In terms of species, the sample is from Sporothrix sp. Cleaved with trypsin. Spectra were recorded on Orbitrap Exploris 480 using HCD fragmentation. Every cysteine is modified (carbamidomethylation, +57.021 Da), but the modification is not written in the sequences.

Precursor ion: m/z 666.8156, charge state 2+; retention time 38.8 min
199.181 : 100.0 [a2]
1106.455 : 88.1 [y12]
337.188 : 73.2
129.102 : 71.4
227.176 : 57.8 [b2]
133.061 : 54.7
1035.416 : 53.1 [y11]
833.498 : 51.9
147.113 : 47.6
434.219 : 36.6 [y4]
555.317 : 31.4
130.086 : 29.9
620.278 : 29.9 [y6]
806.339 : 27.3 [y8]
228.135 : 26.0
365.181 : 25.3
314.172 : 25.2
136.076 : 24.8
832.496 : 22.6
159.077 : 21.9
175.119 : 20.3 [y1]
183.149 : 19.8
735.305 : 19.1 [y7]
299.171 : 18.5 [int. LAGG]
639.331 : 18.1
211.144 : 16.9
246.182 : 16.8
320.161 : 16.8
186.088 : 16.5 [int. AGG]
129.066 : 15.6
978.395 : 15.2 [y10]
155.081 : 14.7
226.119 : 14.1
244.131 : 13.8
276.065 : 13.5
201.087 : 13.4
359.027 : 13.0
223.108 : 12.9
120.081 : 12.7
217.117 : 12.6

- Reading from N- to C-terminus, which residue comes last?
  Arginine [R].

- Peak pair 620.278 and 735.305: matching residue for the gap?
  Between the peaks lies a gap of 115.027, matching aspartate (D), for which the residue mass is 115.027.

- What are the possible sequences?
    LLAGGDADADGMAR: 99%

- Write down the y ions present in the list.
  y1, y4, y6, y7, y8, y10, y11 and y12.